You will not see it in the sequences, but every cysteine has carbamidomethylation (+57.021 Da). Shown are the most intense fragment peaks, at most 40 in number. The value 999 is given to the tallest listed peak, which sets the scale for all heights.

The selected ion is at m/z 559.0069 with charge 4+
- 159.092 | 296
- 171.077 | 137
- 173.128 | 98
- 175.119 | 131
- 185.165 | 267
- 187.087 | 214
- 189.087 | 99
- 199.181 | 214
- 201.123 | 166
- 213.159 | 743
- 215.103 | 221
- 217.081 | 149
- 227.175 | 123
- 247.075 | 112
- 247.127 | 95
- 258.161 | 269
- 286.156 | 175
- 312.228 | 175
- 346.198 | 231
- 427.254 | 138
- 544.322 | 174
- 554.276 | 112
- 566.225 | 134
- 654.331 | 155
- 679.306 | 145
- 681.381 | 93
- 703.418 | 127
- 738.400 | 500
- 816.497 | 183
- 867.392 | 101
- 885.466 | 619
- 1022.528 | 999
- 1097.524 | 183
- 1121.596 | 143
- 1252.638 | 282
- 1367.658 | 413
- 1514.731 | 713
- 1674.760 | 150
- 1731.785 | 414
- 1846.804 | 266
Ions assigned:
imm. W 159.09
y1 175.12
internal-TD-CO 189.09
internal-TD 217.08
internal-DM 247.08
a2 258.16
b2 286.16
y5 544.32
y6 681.38
y7 738.40
y8 885.47
y9 1022.53
y10 1121.60
y11 1252.64
y12 1367.66
y13 1514.73
y14 1674.76
y15 1731.79
y16 1846.80
Candidates: {"VWTDGCFDMVHFGHANALR": 0.99}
Mods: only the fixed ones | Chemical formula: C99H141N29O27S2 | Precursor error: -0.4 ppm | Explained intensity: 60% | Bonds covered: 14 of 18 | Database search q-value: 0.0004 | Protein's organism: Nematostella vectensis | Neutral mass: 2231.998 Da

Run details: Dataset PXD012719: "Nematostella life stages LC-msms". The origin of the sample is Nematostella vectensis. The peptides result from digestion with trypsin. The instrument was Q Exactive. Multiply charged fragments may be listed at their singly charged m/z, since the data were charge-deconvoluted.